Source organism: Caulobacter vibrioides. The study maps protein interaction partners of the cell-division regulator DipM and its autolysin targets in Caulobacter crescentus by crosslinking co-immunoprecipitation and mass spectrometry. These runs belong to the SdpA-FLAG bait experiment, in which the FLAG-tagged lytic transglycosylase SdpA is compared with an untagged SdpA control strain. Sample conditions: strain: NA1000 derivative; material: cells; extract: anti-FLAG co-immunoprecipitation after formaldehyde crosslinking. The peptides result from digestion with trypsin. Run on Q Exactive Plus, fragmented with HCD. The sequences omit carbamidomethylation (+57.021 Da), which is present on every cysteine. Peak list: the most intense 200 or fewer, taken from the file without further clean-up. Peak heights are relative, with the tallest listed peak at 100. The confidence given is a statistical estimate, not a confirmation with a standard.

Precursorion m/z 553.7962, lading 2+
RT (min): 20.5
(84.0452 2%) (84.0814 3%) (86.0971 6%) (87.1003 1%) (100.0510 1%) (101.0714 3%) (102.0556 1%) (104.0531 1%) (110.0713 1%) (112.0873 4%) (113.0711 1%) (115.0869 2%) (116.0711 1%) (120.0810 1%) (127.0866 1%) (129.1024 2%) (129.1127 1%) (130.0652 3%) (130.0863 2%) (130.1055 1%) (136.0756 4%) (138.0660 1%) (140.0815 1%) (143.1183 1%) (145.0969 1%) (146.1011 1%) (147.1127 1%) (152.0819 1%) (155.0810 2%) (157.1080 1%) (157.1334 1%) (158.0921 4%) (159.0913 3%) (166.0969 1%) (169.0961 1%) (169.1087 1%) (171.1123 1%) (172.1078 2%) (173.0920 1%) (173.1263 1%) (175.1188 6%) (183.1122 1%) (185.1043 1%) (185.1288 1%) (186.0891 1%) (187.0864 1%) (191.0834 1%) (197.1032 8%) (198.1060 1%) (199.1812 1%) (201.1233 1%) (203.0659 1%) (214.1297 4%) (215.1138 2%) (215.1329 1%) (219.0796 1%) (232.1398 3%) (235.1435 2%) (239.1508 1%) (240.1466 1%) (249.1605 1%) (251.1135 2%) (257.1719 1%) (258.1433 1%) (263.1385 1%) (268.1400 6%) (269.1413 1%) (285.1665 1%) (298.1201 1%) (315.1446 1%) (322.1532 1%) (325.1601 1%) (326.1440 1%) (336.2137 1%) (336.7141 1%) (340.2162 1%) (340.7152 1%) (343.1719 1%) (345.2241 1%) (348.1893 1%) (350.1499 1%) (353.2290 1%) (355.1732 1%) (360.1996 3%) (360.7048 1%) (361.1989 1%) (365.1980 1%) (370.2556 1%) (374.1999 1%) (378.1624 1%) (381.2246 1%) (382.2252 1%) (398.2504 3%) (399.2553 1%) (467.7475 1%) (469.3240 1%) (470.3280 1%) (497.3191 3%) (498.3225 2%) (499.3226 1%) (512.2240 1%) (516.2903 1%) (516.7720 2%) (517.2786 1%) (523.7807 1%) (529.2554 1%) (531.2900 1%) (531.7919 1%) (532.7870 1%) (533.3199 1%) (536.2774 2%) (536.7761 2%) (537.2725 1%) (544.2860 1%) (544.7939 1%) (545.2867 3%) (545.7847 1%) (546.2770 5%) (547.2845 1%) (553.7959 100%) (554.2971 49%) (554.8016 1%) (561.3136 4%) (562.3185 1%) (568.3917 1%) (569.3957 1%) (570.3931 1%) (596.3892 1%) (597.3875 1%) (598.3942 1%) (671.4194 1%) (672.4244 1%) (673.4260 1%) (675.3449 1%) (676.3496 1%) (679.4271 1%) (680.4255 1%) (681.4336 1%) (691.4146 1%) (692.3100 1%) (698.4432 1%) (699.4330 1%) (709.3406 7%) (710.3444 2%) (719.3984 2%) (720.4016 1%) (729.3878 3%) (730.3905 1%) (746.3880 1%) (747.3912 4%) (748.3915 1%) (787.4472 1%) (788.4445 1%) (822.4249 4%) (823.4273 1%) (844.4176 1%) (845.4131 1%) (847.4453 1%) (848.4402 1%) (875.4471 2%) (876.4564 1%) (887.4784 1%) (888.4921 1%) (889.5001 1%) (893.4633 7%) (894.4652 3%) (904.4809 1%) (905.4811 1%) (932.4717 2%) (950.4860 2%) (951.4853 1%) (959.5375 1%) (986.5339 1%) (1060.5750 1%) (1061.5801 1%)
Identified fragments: 553.7959: prec(2+), 554.2971: prec(2+) M+1, 197.1032: b(2)-NH3, 709.3406: y(5), 893.4633: y(7), 175.1188: y(1), 268.1400: b(3)-NH3, 86.0971: imm L/I, 546.2770: y(4), 136.0756: imm Y, 158.0921: y(1)-NH3, 561.3136: b(5), 822.4249: y(6), 112.0873: imm R-NH3, 214.1297: b(2), 747.3912: b(6), 159.0913: imm W, 360.1996: y(3), 729.3878: b(6)-H2O, 894.4652: y(7) M+1, 101.0714: imm Q, 398.2504: b(4), 232.1398: y(2), 545.2867: prec-NH3(2+), 875.4471: b(7), 215.1138: y(2)-NH3, 516.7720: y(8)-NH3(2+), 710.3444: y(5) M+1, 932.4717: b(8), 84.0452: imm Q-NH3, 719.3984: a(6), 823.4273: y(6) M+1, 544.7939: prec-H2O(2+), 730.3905: b(6)-H2O M+1, 343.1719: y(3)-NH3, 876.4564: b(7) M+1, 381.2246: b(4)-NH3, 547.2845: y(4) M+1, 257.1719: a(3), 285.1665: b(3), 370.2556: a(4), 157.1334: int. AL-CO, 554.8016: prec(2+) M+2, 904.4809: a(8), 748.3915: b(6) M+1, 533.3199: a(5), 365.1980: b(6)-H2O(2+), 157.1080: y(1)-H2O, 399.2553: b(4) M+1, 374.1999: b(6)(2+), 720.4016: a(6) M+1, 315.1446: int. WQ, 545.7847: prec-NH3(2+) M+1, 562.3185: b(5) M+1, 87.1003: imm L/I M+1, 905.4811: a(8) M+1, 544.2860: b(5)-NH3, 692.3100: y(5)-NH3, 269.1413: b(3)-NH3 M+1, 129.1127: imm R, 529.2554: y(4)-NH3, 517.2786: y(8)-NH3(2+) M+1, 350.1499: int. YW, 185.1288: int. AL, 355.1732: y(5)(2+), 215.1329: b(2) M+1, 348.1893: int. ALY, 382.2252: b(4)-NH3 M+1, 198.1060: b(2)-NH3 M+1, 322.1532: int. YW-CO
Proposed sequence: GRALYWQGR
Conf.: 99%
Next best: none in contention
Theoretical neutral mass: 1105.5781 Da
Intensity explained: 78%
Backbone bonds with an ion: 7 of 8
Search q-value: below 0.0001
Species: Caulobacter vibrioides
Observed mass: 1105.578 Da
Residues the ladder does not order: G1-R2